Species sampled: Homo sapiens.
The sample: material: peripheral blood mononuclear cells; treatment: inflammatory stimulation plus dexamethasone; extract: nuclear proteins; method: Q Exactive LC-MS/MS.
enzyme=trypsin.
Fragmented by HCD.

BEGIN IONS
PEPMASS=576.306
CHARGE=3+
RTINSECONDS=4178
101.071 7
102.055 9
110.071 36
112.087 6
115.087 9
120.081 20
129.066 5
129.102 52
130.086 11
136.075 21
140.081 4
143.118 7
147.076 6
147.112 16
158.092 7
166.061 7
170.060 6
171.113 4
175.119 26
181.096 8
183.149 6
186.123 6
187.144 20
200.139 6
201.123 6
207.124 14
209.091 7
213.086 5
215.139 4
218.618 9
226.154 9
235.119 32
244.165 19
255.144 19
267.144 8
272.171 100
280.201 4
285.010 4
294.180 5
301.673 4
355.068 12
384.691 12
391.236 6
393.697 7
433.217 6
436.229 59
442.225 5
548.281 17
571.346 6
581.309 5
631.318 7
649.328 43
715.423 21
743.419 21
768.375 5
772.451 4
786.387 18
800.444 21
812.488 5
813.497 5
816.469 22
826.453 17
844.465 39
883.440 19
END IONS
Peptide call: [Gln->pyro-Glu]-QPARPPLTPHTFEPR
Confidence: high
PTMs: cyclisation to pyroglutamate on the N-terminus
Elemental formula: C79H119N23O21
Monoisotopic mass: 1725.8951 Da
Matched intensity: 70%
Measured neutral mass: 1725.896 Da
Residues whose order the peaks leave open: Q1-P2, A3-R4, P6-L7, F12-E13
Identified fragments: 101.071 is immonium Q | 102.055 is immonium E | 110.071 is immonium H | 112.087 is immonium R-NH3 | 120.081 is immonium F | 158.092 is y1-NH3 | 175.119 is y1 | 181.096 is a2 | 187.144 is int LT-CO | 207.124 is int PH-CO | 209.091 is b2 | 215.139 is int LT | 218.618 is b4++ | 235.119 is int PH | 255.144 is y2-NH3 | 267.144 is b5++ | 272.171 is y2 | 384.691 is y6-H2O++ | 393.697 is y6++ | 433.217 is y7-H2O++ | 436.229 is b4 | 442.225 is y7++ | 548.281 is y4 | 581.309 is b11-H2O++ | 631.318 is y5-H2O | 649.328 is y5 | 715.423 is a7 | 743.419 is b7 | 768.375 is y6-H2O | 786.387 is y6 | 816.469 is a8 | 826.453 is b8-H2O | 844.465 is b8 | 883.440 is y7